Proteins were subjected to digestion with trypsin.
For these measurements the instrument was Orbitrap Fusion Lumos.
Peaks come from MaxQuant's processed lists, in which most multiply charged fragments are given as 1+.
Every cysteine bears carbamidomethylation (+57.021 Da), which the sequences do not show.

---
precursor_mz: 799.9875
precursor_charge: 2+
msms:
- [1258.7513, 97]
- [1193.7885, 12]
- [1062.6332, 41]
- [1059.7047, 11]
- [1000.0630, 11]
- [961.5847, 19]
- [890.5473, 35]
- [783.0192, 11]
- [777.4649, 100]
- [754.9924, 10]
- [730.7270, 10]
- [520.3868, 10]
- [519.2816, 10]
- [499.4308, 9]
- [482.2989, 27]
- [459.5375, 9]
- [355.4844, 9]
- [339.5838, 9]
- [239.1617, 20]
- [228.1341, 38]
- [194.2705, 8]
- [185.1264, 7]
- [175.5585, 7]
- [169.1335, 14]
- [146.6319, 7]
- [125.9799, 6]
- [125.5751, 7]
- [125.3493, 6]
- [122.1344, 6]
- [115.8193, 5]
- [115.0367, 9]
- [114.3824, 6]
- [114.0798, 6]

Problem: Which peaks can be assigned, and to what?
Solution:
777.4649: y6
1258.7513: y11
1062.6332: y9
228.1341: b2
890.5473: y7
482.2989: internal PVTAL
961.5847: y8
185.1264: y1

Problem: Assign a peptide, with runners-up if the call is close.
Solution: {"INLPVTALPPLWVR[Label:13C(6)15N(4)]": 0.99}

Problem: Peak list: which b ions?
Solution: b2.